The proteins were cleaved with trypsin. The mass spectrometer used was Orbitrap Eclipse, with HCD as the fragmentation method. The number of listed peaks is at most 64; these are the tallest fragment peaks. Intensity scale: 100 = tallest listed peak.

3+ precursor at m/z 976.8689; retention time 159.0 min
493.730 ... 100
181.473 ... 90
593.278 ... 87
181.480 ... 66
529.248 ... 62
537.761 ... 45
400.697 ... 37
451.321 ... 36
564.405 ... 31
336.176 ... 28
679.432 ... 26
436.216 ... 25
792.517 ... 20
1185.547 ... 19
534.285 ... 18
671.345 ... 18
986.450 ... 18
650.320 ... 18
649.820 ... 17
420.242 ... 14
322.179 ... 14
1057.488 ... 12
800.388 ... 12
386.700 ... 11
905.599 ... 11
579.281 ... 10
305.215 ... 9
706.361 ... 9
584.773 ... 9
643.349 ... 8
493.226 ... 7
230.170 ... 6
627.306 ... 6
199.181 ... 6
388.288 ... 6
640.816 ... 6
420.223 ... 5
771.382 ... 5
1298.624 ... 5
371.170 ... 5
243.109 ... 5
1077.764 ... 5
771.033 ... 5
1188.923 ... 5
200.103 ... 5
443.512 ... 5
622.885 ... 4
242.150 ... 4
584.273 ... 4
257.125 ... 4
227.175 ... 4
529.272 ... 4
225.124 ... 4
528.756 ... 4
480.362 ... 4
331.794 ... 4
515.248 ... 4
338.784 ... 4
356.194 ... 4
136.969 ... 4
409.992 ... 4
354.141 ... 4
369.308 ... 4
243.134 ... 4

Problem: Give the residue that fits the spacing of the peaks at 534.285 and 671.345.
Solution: For a gap of 137.060, the match is histidine (H), with residue mass 137.059.

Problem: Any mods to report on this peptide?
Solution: Yes. Mods: a TMTpro tag on the N-terminus, deamidation on N1 and a TMTpro tag on K21.

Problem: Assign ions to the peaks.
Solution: y1 +K(+304.21) = 451.321 | y2 +L = 564.405 | y3 +D = 679.432 | y4 +L = 792.517 | y5 +L = 905.599 | b1 +(+304.21)-N(+0.98) = 420.242 | b3 +GG = 534.285 | b4 +H = 671.345 | b4^2 = 336.176 | b5 +E = 800.388 | b5^2 = 400.697 | b6^2 +A = 436.216 | b7 +D = 986.450 | b7^2 = 493.730 | b8 +A = 1057.488 | b8^2 = 529.248 | b9 +Q = 1185.547 | b9^2 = 593.278 | b10 +I = 1298.624 | b10^2 = 649.820 | b11^2 +L = 706.361 | b9-18^2 = 584.273 | b10-18^2 = 640.816 | a4 = 643.349 | internal-IL-28 = 199.181 | internal-AQ = 200.103 | internal-LE-18 = 225.124 | internal-IL = 227.175 | internal-QI = 242.150 | internal-NQ = 243.109 | internal-LE = 243.134 | internal-QQ = 257.125 | internal-LNQ = 356.194 | internal-NQQ = 371.170 | intact tag = 305.215 | b10^2 isotope = 650.320

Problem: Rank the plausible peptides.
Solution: {"(+304.21)-N(+0.98)GGHEADAQILELNQQLLDLK(+304.21)": 0.99}

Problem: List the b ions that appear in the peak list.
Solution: b1, b3, b4, b5, b6, b7, b8, b9, b10 and b11.